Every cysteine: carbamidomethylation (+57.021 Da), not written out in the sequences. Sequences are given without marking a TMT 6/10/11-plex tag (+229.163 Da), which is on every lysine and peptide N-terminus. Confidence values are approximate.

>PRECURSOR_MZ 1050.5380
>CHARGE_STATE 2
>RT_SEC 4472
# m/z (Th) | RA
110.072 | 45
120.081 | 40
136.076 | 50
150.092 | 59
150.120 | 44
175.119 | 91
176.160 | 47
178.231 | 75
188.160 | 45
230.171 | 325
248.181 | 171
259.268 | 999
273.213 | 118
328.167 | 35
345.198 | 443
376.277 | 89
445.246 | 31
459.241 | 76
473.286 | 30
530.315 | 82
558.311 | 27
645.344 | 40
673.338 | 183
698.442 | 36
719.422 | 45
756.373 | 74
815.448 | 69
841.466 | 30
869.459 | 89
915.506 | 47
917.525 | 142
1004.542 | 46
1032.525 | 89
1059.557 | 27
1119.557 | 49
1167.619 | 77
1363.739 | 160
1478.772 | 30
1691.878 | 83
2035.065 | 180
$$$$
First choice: N(+0.98)NVDM(+15.99)IYSPTFVVQAR (very high)
PTMs: deamidation on N1 and oxidation on M5
Elemental formula: C90[13C]4H147N22[15N]O29S
Mass error: +2.6 ppm
Intensity explained: 51%
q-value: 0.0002
Protein match: Carboxylesterase (est, O32232)
Species: Bacillus subtilis
Precursor neutral mass: 2099.061 Da
Assignments: 175.119 y1 | 473.286 y4 | 719.422 y6 | 917.525 y8 | 1167.619 y10 | 345.198 b1 | 459.241 b2 | 558.311 b3 | 673.338 b4 | 1363.739 y12-CH4SO | 1478.772 y13-CH4SO | 1691.878 y15-CH4SO | 756.373 b5-CH4SO | 869.459 b6-CH4SO | 1032.525 b7-CH4SO | 1119.557 b8-CH4SO | 530.315 a3 | 645.344 a4 | 445.246 int PTFV | 120.081 imm. F | 136.076 imm. Y | 230.171 cleaved tag

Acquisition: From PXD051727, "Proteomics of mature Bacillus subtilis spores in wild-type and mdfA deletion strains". Sample source (organism): Bacillus subtilis PY79. Sample conditions: strain: PY79; material: mature spores; extract: high pH reversed-phase peptide fraction; fraction: 3. Cleaved with trypsin. The instrument in this experiment was Orbitrap Fusion.